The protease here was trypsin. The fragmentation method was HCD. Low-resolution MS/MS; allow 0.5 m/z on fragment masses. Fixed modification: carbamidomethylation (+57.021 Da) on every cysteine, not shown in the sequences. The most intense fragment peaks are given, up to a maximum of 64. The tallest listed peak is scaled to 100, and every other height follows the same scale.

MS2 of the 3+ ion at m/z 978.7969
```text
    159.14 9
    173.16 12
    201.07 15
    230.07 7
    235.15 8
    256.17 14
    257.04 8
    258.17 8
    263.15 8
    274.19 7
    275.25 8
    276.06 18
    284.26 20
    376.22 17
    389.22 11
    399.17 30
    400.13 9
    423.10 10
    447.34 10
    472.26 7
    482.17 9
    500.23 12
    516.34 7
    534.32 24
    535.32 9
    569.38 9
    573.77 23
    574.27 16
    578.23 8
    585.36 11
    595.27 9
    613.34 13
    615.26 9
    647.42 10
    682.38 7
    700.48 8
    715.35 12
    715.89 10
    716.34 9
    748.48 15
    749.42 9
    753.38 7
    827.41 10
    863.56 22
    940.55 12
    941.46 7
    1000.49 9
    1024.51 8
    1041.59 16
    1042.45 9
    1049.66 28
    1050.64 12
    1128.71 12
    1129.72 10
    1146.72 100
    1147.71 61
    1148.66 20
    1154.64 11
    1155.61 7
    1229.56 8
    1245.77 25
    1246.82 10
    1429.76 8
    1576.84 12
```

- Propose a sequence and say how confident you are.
  AEGNGNM(+15.99)HITLCDFIVPWDTLSATQK [confident, 98%]

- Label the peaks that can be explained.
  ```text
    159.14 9 W immonium
    173.16 12 a2+
    201.07 15 b2+
    230.07 7 ?
    235.15 8 ?
    256.17 14 ?
    257.04 8 ?
    258.17 8 ?
    263.15 8 ?
    274.19 7 ?
    275.25 8 y2+
    276.06 18 ?
    284.26 20 ?
    376.22 17 y3+
    389.22 11 ?
    399.17 30 ?
    400.13 9 ?
    423.10 10 ?
    447.34 10 y4+
    472.26 7 ?
    482.17 9 ?
    500.23 12 ?
    516.34 7 y5-H2O+
    534.32 24 y5+
    535.32 9 y5+ isotope
    569.38 9 ?
    573.77 23 ?
    574.27 16 ?
    578.23 8 ?
    585.36 11 ?
    595.27 9 ?
    613.34 13 ?
    615.26 9 ?
    647.42 10 y6+
    682.38 7 ?
    700.48 8 ?
    715.35 12 b13++
    715.89 10 ?
    716.34 9 ?
    748.48 15 y7+
    749.42 9 y7+ isotope
    753.38 7 y13++
    827.41 10 b8+
    863.56 22 y8+
    940.55 12 b9+
    941.46 7 b9+ isotope
    1000.49 9 ?
    1024.51 8 b10-NH3+
    1041.59 16 b10+
    1042.45 9 b10+ isotope
    1049.66 28 y9+
    1050.64 12 y9+ isotope
    1128.71 12 y10-H2O+
    1129.72 10 y10-H2O+ isotope
    1146.72 100 y10+
    1147.71 61 y10+ isotope
    1148.66 20 ?
    1154.64 11 b11+
    1155.61 7 b11+ isotope
    1229.56 8 ?
    1245.77 25 y11+
    1246.82 10 y11+ isotope
    1429.76 8 b13+
    1576.84 12 b14+
```

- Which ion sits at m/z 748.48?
  It is y7+ at m/z 748.48: the last 7 residues (TLSATQK), charge 1+.

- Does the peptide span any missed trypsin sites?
  No missed sites.